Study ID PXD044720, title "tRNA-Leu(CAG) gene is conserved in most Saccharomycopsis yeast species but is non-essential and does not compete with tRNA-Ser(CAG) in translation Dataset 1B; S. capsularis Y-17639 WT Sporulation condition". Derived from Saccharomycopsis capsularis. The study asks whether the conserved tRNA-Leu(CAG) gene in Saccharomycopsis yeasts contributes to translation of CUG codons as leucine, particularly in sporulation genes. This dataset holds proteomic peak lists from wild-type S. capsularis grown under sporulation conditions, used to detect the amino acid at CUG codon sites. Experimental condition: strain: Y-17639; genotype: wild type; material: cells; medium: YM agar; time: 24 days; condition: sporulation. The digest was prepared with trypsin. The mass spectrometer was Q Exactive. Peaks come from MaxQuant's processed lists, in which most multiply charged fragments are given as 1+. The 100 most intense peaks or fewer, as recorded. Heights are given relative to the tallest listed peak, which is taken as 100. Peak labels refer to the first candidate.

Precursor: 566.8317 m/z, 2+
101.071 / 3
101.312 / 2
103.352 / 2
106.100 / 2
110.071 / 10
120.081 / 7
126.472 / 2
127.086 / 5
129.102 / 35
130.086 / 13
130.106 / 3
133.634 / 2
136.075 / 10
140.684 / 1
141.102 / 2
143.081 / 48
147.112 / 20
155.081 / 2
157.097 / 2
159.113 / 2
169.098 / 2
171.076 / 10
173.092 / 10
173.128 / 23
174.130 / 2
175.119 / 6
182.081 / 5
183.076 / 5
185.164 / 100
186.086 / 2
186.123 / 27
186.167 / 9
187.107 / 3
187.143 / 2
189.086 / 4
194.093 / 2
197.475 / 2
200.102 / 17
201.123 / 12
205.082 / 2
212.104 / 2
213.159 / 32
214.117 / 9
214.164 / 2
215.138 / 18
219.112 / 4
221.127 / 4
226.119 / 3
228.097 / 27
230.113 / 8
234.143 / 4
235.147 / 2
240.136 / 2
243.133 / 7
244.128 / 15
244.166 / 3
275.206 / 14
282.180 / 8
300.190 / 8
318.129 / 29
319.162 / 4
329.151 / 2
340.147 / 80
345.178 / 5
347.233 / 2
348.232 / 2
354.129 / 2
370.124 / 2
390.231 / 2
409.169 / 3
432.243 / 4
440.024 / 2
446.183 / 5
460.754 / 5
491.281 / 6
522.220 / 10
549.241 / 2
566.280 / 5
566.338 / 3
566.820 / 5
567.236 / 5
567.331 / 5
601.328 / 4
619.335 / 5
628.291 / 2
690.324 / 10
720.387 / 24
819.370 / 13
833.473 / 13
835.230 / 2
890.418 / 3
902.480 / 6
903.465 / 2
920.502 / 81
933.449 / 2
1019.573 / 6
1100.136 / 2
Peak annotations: 147.112: y1 +K; 275.206: y2 +K; 390.231: y3 +D; 491.281: y4 +T; 619.335: y5 +Q; 720.387: y6 +T; 833.473: y7 +L; 920.502: y8 +S; 460.754: y8++; 1019.573: y9 +V; 213.159: b2 +LV; 300.190: b3 +S; 129.102: y1-H2O; 130.086: y1-NH3; 601.328: y5-H2O; 282.180: b3-H2O; 185.164: a2; 345.178: int. TDK; 446.183: int. TQTD; 101.071: Q immonium; 130.106: y1-H2O iso1; 186.167: a2 iso1; 214.164: b2 iso1
Sequences that fit:
- LVSLTQTDKK, probability 0.99
PTMs: none
Molecular formula: C49H89N13O17
Precursor error: -1.0 ppm
Intensity explained: 42%
Bonds covered: 9 of 9
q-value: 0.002
Protein match: Ribosome assembly factor mrt4 (DASC09_001280, A0AAV5QF32)
Position in protein: 9-18
Stretches of unproven order: none